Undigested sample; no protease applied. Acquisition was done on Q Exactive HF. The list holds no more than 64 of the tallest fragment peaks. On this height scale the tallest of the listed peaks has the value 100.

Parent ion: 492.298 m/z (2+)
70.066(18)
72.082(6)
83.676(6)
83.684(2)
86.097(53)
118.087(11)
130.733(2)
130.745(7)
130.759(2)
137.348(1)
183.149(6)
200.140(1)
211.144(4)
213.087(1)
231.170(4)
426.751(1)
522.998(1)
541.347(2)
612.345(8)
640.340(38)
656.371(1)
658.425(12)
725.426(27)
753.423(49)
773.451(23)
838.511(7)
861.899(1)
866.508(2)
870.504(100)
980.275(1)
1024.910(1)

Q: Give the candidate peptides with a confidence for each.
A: LPDGRTLIV 0.99

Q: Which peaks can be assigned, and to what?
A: 870.504 (y8); 86.097 (Imm-L/I); 753.423 (b7); 640.340 (b6); 725.426 (a7); 773.451 (y7); 70.066 (Imm-P); 658.425 (y6); 118.087 (y1); 612.345 (a6); 838.511 (a8); 72.082 (Imm-V); 183.149 (a2); 231.170 (y2); 211.144 (b2); 866.508 (b8); 213.087 (int PD); 426.751 (y8-H2O++)

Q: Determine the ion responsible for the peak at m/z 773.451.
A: m/z 773.451 is due to y7, that is, the last 7 residues (DGRTLIV), charge 1+.

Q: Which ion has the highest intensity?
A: The peak at m/z 870.504 comes from y8, that is, the last 8 residues (PDGRTLIV), charge 1+.

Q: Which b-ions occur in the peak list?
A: b2, b6, b7 and b8.